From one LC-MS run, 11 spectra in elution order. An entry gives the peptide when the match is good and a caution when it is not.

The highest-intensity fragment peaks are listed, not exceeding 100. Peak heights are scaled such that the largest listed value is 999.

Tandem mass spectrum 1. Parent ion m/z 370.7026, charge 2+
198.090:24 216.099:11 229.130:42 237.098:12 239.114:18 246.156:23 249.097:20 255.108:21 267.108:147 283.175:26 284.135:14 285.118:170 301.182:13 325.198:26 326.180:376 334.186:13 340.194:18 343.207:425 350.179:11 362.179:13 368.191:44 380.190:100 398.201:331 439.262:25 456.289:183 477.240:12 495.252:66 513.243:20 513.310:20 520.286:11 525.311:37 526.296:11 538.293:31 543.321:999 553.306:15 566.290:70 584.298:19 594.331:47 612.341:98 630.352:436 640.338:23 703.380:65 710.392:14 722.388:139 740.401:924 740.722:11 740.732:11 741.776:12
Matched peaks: 246.156 -> y2 | 343.207 -> y3 | 456.289 -> y4 | 543.321 -> y5 | 612.341 -> y6 | 285.118 -> b3 | 398.201 -> b4 | 495.252 -> b5 | 566.290 -> b6 | 229.130 -> y2-NH3 | 325.198 -> y3-H2O | 326.180 -> y3-NH3 | 439.262 -> y4-NH3 | 525.311 -> y5-H2O | 526.296 -> y5-NH3 | 594.331 -> y6-H2O | 267.108 -> b3-H2O | 380.190 -> b4-H2O | 477.240 -> b5-H2O | 538.293 -> a6 | 740.401 -> prec
Leading candidate: QS(-18.01)SLPAR, 80%; or other, 20%
Neutral mass: 739.391 Da

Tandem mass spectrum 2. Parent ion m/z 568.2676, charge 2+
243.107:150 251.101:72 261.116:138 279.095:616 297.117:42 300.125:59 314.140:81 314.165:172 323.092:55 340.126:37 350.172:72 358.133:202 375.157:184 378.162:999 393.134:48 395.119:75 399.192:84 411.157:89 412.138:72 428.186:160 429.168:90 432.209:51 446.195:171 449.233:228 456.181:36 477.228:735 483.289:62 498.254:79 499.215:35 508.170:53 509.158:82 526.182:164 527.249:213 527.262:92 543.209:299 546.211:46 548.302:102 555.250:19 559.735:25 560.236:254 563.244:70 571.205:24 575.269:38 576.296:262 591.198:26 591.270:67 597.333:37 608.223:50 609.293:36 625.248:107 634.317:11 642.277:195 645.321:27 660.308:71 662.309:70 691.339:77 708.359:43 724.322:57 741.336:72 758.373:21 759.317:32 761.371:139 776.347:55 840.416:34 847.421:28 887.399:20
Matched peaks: 261.116 -> y2 | 375.157 -> y3 | 446.195 -> y4 | 560.236 -> y5 | 758.373 -> y7 | 279.095 -> b2 | 378.162 -> b3 | 477.228 -> b4 | 576.296 -> b5 | 761.371 -> b7 | 243.107 -> y2-H2O | 358.133 -> y3-NH3 | 428.186 -> y4-H2O | 429.168 -> y4-NH3 | 543.209 -> y5-NH3 | 642.277 -> y6-NH3 | 840.416 -> y8-NH3 | 251.101 -> a2 | 449.233 -> a4 | 548.302 -> a5 | 300.125 -> internal NAN | 314.140 -> internal ANQ | 314.165 -> internal DVV | 399.192 -> internal VNAN
Leading candidate: YDVVVNANQN, 99%
Modifications: none
Elemental formula: C48H74N14O18
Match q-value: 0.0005
Neutral mass: 1134.521 Da
Residues whose order the peaks leave open: Y1-D2, Q9-N10

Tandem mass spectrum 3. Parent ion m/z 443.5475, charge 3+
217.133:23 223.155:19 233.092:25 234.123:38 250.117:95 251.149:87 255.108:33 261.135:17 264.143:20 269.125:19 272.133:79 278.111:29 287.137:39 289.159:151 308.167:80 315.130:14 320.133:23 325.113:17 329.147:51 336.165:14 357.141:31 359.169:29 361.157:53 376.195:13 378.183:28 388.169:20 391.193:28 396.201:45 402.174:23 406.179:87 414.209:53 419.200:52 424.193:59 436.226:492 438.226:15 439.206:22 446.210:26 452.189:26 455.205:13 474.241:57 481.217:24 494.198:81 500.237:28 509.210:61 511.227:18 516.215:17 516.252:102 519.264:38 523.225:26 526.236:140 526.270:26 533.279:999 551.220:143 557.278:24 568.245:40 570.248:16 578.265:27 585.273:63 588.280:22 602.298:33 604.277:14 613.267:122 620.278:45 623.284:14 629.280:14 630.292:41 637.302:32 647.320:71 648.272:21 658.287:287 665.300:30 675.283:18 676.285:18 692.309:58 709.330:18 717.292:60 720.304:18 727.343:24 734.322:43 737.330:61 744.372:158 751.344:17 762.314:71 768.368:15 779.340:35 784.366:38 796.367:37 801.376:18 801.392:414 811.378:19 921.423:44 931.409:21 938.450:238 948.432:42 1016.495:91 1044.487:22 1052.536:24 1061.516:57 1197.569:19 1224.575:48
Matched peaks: 289.159 -> y2 | 436.226 -> y3 | 533.279 -> y4 | 647.320 -> y5 | 744.372 -> y6 | 801.392 -> y7 | 938.450 -> y8 | 526.270 -> y9++ | 278.111 -> b2 | 391.193 -> b3 | 585.273 -> b5 | 796.367 -> b7 | 272.133 -> y2-NH3 | 419.200 -> y3-NH3 | 516.252 -> y4-NH3 | 630.292 -> y5-NH3 | 727.343 -> y6-NH3 | 784.366 -> y7-NH3 | 921.423 -> y8-NH3 | 1197.569 -> y10-NH3 | 511.227 -> b4-NH3 | 568.245 -> b5-NH3 | 665.300 -> b6-NH3 | 779.340 -> b7-NH3 | 250.117 -> a2 | 557.278 -> a5 | 768.368 -> a7 | 223.155 -> internal LH-CO | 251.149 -> internal LH | 308.167 -> internal LHG | 359.169 -> internal NPF | 406.179 -> internal HGPN | 414.209 -> internal YLH
Leading candidate: NYLHGPNPFNR, 99%
Modifications: none
Elemental formula: C60H85N19O16
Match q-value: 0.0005
Neutral mass: 1327.621 Da
Residues whose order the peaks leave open: N1-Y2, N10-R11

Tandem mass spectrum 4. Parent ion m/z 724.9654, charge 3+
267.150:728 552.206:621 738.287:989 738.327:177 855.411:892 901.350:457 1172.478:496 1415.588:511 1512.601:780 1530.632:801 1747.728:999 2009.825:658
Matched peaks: 552.206 -> y5 | 738.287 -> y6 | 901.350 -> y7 | 1415.588 -> y12 | 1747.728 -> y15 | 2009.825 -> y17 | 1512.601 -> y13-NH3
Leading candidate: YDFFANNEGTLYWHSHDG, 90%
Modifications: none
Elemental formula: C100H125N25O31
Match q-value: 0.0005
Neutral mass: 2171.874 Da
Residues whose order the peaks leave open: D2-F3, F4-N6, N7-L11, H14-G18

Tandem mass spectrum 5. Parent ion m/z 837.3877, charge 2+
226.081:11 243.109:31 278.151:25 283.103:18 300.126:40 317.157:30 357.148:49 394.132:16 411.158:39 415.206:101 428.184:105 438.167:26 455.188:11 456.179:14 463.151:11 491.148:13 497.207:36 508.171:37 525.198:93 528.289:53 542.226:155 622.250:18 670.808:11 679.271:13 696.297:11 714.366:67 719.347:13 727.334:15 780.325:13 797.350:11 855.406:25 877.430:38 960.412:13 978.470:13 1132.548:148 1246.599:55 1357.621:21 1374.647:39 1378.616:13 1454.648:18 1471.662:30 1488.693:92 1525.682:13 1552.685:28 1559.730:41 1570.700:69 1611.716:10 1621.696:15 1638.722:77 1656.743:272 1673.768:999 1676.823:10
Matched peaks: 278.151 -> y2 | 415.206 -> y3 | 528.289 -> y4 | 714.366 -> y5 | 877.430 -> y6 | 978.470 -> y7 | 1132.548 -> y9 | 1246.599 -> y10 | 1374.647 -> y11 | 1488.693 -> y12 | 1559.730 -> y13 | 300.126 -> b3 | 428.184 -> b4 | 542.226 -> b5 | 696.297 -> b7 | 797.350 -> b8 | 960.412 -> b9 | 1357.621 -> y11-NH3 | 1471.662 -> y12-NH3 | 283.103 -> b3-NH3 | 411.158 -> b4-NH3 | 525.198 -> b5-NH3 | 622.250 -> b6-NH3 | 679.271 -> b7-NH3 | 780.325 -> b8-NH3 | 1378.616 -> b12-H2O | 1673.768 -> prec | 357.148 -> internal NQN
Leading candidate: NANQNPGTYWIHMK, 99%
Modifications: none
Elemental formula: C74H108N22O21S
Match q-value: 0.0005
Neutral mass: 1672.761 Da
Residues whose order the peaks leave open: P6-G7, M13-K14

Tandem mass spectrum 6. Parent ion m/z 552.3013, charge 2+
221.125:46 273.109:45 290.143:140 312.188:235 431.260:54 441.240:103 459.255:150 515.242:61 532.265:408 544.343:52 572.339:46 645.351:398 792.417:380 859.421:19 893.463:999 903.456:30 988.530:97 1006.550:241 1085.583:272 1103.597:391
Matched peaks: 290.143 -> y2 | 532.265 -> y4 | 645.351 -> y5 | 792.417 -> y6 | 893.463 -> y7 | 1006.550 -> y8 | 312.188 -> b3 | 459.255 -> b4 | 572.339 -> b5 | 515.242 -> y4-NH3 | 988.530 -> y8-H2O | 441.240 -> b4-H2O | 431.260 -> a4 | 544.343 -> a5 | 1103.597 -> prec
Leading candidate: PITFLLEDR, 99%
Modifications: none
Elemental formula: C51H82N12O15
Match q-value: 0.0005
Neutral mass: 1102.588 Da
Residues whose order the peaks leave open: L6-E7, D8-R9

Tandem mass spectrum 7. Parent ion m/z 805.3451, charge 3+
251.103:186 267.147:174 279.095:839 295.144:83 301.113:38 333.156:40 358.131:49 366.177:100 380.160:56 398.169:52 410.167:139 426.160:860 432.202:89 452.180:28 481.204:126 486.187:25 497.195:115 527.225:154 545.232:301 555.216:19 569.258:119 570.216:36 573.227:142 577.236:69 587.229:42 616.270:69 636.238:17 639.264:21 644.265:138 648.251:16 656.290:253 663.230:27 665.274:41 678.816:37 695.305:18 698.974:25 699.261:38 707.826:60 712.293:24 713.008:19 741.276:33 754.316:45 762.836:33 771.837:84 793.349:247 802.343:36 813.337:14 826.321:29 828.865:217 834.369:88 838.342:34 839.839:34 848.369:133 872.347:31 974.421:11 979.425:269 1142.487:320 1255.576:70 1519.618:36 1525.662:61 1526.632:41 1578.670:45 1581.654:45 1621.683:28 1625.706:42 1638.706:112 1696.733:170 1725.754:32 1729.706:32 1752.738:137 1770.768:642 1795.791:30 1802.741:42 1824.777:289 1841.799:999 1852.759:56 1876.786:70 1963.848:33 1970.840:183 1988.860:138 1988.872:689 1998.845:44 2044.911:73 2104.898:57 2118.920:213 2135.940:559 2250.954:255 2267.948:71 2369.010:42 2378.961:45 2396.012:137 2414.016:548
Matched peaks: 432.202 -> y4 | 569.258 -> y5 | 656.290 -> y6 | 793.349 -> y7 | 979.425 -> y8 | 1142.487 -> y9 | 1255.576 -> y10 | 678.816 -> y11++ | 771.837 -> y13++ | 828.865 -> y14++ | 1770.768 -> y15 | 1841.799 -> y16 | 1988.872 -> y17 | 2135.940 -> y18 | 2250.954 -> y19 | 279.095 -> b2 | 426.160 -> b3 | 573.227 -> b4 | 644.265 -> b5 | 872.347 -> b7 | 1621.683 -> b13 | 2267.948 -> b19 | 639.264 -> y6-NH3 | 481.204 -> y8-H2O++ | 1525.662 -> y13-NH3 | 762.836 -> y13-H2O++ | 1638.706 -> y14-H2O | 1752.738 -> y15-H2O | 1824.777 -> y16-NH3 | 1970.840 -> y17-H2O | 2118.920 -> y18-NH3 | 555.216 -> b4-H2O | 741.276 -> b6-NH3 | 251.103 -> a2 | 398.169 -> a3 | 545.232 -> a4 | 616.270 -> a5 | 2414.016 -> prec | 301.113 -> internal NEG | 358.131 -> internal NNE | 366.177 -> internal FFA | 410.167 -> internal DFF
Leading candidate: YDFFANNEGTLYWHSHDGLQ, 99%
Modifications: none
Elemental formula: C111H144N28O34
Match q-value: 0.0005
Neutral mass: 2413.013 Da
Residues whose order the peaks leave open: E8-G9, D17-L19

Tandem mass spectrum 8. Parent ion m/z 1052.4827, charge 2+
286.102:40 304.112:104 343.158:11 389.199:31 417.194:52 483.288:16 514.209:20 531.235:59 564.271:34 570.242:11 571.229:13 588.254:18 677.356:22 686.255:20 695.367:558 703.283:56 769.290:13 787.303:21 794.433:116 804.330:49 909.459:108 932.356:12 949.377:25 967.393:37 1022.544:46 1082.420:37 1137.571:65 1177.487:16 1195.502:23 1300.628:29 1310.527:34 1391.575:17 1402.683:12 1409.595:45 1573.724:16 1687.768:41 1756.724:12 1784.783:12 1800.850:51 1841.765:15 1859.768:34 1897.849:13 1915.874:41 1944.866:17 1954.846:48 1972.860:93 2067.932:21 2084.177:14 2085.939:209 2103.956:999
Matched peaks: 483.288 -> y4 | 695.367 -> y6 | 794.433 -> y7 | 909.459 -> y8 | 1022.544 -> y9 | 1137.571 -> y10 | 1300.628 -> y11 | 1573.724 -> y14 | 1687.768 -> y15 | 1800.850 -> y16 | 1915.874 -> y17 | 304.112 -> b3 | 417.194 -> b4 | 531.235 -> b5 | 588.254 -> b6 | 703.283 -> b7 | 804.330 -> b8 | 967.393 -> b9 | 1082.420 -> b10 | 1195.502 -> b11 | 1310.527 -> b12 | 1409.595 -> b13 | 1859.768 -> b17 | 1972.860 -> b18 | 677.356 -> y6-H2O | 1897.849 -> y17-H2O | 286.102 -> b3-H2O | 514.209 -> b5-NH3 | 570.242 -> b6-H2O | 571.229 -> b6-NH3 | 686.255 -> b7-NH3 | 787.303 -> b8-NH3 | 949.377 -> b9-H2O | 1177.487 -> b11-H2O | 1391.575 -> b13-H2O | 1841.765 -> b17-H2O | 1954.846 -> b18-H2O | 389.199 -> a4 | 1944.866 -> a18 | 2103.956 -> prec | 343.158 -> internal DLN | 564.271 -> internal PDHTL
Leading candidate: STDLNGDTYDLDVPDHTLL, 99%
Modifications: none
Elemental formula: C90H138N22O36
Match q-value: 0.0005
Neutral mass: 2102.951 Da
Residues whose order the peaks leave open: S1-T2, P14-D15, H16-T17

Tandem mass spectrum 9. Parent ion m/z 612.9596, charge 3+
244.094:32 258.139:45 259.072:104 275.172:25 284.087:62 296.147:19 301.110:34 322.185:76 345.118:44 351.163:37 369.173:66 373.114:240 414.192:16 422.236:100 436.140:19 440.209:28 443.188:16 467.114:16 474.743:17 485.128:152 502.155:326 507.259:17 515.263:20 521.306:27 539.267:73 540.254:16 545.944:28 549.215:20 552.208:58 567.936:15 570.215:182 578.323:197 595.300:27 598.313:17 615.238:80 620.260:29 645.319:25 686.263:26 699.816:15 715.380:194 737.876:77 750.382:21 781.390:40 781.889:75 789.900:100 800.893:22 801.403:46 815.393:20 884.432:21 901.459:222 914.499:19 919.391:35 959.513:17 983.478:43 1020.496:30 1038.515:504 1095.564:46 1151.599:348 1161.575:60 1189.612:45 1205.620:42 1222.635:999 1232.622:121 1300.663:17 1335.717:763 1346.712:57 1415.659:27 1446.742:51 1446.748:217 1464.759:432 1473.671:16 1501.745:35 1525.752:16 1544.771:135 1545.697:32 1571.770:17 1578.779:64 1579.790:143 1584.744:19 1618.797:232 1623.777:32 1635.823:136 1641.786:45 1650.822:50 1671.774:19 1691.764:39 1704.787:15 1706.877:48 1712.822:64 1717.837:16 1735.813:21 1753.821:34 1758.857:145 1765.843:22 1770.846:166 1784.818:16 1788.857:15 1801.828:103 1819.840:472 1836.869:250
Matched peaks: none made
Leading candidate: no confident match
Neutral mass: 1835.857 Da

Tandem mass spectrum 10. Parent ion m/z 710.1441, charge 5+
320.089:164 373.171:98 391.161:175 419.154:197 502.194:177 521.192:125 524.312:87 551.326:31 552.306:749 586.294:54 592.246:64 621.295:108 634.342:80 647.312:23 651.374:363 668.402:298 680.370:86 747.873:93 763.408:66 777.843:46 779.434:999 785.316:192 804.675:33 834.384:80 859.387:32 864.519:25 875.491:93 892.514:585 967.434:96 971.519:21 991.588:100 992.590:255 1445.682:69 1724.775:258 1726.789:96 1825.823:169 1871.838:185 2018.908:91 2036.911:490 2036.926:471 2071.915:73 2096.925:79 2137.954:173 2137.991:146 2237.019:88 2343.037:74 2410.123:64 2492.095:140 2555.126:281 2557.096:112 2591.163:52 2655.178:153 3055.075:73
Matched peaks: 785.316 -> y6 | 2036.926 -> y17 | 2137.991 -> y18 | 2237.019 -> y19 | 2655.178 -> y23 | 552.306 -> b6 | 651.374 -> b7 | 779.434 -> b8 | 892.514 -> b9 | 991.588 -> b10 | 2018.908 -> y17-H2O | 634.342 -> b7-NH3 | 875.491 -> b9-NH3 | 524.312 -> a6 | 864.519 -> a9 | 320.089 -> internal M(+15.99)GD | 373.171 -> internal GDVT | 419.154 -> internal VM(+15.99)GD | 621.295 -> internal PASDLH
Leading candidate: VPLGANVQIVM(+15.99)GDVTPASDLHHPFHLHGYDFF, 90%
Modifications: oxidation on M11
Elemental formula: C164H236N42O45S
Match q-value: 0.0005
Neutral mass: 3545.684 Da
Residues whose order the peaks leave open: V1-N6, M11-D13, P16-L26, H27-F32

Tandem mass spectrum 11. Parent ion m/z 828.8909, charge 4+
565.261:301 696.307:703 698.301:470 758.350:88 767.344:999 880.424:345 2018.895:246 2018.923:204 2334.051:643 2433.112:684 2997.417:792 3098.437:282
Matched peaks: 565.261 -> y4 | 696.307 -> y5 | 767.344 -> y6 | 880.424 -> y7 | 2997.417 -> y25 | 3098.437 -> y26 | 2334.051 -> b20 | 2433.112 -> b21
Leading candidate: DVTPASDLHHPFHLHGYDFFVIAMDQFR, 60%; or other, 40%
Neutral mass: 3311.534 Da

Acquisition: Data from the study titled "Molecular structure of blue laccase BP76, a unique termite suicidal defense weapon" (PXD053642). The sample derives from Neocapritermes taracua. Sample conditions: material: purified blue laccase BP76 protein; extract: LysC and trypsin digest. The proteins were cleaved with trypsin. Instrument used: timsTOF SCP.